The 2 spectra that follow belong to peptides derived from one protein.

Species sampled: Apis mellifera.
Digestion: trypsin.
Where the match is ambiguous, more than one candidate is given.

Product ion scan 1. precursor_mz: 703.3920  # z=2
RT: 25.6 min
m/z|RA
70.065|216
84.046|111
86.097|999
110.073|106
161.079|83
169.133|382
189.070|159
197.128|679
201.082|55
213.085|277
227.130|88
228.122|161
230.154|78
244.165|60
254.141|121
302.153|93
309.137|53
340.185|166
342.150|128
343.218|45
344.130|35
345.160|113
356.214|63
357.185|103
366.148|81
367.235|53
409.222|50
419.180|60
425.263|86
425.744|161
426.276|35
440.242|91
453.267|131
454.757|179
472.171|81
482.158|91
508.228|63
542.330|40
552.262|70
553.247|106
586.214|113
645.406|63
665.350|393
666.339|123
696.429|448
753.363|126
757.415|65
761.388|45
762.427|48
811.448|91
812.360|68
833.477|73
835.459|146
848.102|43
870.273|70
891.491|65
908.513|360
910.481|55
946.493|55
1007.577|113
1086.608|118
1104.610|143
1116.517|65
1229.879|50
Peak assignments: 244.17 y2, 696.43 y6, 811.45 y7, 908.51 y8, 454.76 y8 2+, 1007.58 y9, 189.07 b2, 302.15 b3, 891.49 y8-NH3, 1086.61 y10-H2O, 340.19 internal PIE, 356.21 internal IEI, 367.24 internal GIPV, 453.27 internal PIEI, 552.26 internal PDPIE, 665.35 internal PDPIEI, 70.07 imm. P, 84.05 imm. E-H2O, 86.10 imm. L/I
Possible sequences:
* MGIPVPDPIEIPK - 0.99

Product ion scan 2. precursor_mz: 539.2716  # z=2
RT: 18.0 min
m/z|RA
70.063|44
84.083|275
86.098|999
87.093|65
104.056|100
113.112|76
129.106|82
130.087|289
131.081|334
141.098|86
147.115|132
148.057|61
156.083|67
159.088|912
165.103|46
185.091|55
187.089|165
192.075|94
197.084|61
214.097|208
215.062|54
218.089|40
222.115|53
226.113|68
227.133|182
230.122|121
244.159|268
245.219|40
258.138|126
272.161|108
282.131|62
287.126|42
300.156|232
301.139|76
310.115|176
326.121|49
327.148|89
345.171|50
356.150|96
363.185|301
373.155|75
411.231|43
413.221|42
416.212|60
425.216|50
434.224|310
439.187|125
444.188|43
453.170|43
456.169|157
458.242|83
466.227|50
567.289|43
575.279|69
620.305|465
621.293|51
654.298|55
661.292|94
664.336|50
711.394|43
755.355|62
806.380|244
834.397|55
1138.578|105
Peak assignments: 147.12 y1, 363.19 y3, 434.22 y4, 620.31 y5, 806.38 y6, 272.16 b3, 458.24 b4, 129.11 y1-H2O, 130.09 y1-NH3, 345.17 y3-H2O, 416.21 y4-H2O, 131.08 a2, 84.08 imm. K-NH3, 86.10 imm. L/I
Possible sequences:
* SALWWASEK - 0.99

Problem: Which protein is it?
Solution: EF-hand domain-containing family member C2 (412641, A0A7M7R7W9).

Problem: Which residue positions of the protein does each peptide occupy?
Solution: MGIPVPDPIEIPK (176-188), SALWWASEK (712-720).

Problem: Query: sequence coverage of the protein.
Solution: Covered residues: 22/754 (3%).